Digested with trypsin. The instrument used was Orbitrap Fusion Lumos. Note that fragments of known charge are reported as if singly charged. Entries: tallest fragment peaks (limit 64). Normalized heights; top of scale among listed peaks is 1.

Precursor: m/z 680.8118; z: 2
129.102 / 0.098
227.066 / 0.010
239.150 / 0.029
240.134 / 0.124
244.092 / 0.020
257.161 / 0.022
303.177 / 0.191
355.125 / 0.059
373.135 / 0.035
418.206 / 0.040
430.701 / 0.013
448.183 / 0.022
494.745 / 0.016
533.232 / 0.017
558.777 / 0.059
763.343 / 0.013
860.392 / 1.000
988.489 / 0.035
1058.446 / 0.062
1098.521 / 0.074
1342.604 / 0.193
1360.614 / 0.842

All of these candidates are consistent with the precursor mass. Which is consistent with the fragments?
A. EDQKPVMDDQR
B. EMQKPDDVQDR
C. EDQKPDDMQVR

Choose A, EDQKPVMDDQR.

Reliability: high, 99%
Peak labels:
  303.177 y2+
  418.206 y3+
  533.232 y4+
  763.343 y6+
  860.392 y7+
  430.701 y7++
  988.489 y8+
  494.745 y8++
  558.777 y9++
  373.135 b3+
  1058.446 b9+
  227.066 b2-H2O+
  355.125 b3-H2O+
  1360.614 p+
  244.092 internal DQ
  257.161 internal QK